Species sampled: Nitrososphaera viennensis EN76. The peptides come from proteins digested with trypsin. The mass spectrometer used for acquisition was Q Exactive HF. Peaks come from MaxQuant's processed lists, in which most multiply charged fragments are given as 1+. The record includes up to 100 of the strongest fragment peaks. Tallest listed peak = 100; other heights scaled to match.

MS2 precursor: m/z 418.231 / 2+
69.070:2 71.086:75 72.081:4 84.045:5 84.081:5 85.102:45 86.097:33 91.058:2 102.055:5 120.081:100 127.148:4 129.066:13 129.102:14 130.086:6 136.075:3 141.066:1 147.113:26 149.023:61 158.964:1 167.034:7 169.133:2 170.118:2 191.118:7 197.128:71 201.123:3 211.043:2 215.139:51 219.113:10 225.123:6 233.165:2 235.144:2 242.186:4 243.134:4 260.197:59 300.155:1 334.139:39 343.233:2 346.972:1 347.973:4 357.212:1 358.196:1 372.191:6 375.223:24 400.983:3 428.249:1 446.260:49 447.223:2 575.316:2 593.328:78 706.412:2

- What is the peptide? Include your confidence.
  #1 EIFADLK | very strong

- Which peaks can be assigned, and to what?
  84.045,imm E-H2O
84.081,imm K-NH3
86.097,imm L/I
102.055,a1
120.081,imm F
129.102,y1-H2O
130.086,y1-NH3
147.113,y1
191.118,int(FA-CO)
215.139,a2
219.113,int(FA)
225.123,b2-H2O
242.186,y2-H2O
243.134,b2
260.197,y2
300.155,int(ADL)
334.139,int(FAD)
357.212,y3-H2O
358.196,y3-NH3
372.191,b3-H2O
375.223,y3
428.249,y4-H2O
446.260,y4
447.223,int(IFAD)
575.316,y5-H2O
593.328,y5
706.412,y6

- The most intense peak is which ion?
  The ion imm F gives the peak at m/z 120.081; it corresponds to the immonium ion of phenylalanine.

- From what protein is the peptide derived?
  Uncharacterized protein (NVIE_024760, A0A060HTE5), residues 428 to 434.

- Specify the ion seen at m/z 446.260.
  m/z 446.260 corresponds to y4, i.e. the last 4 residues (ADLK), charge 1+.

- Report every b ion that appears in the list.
  b2.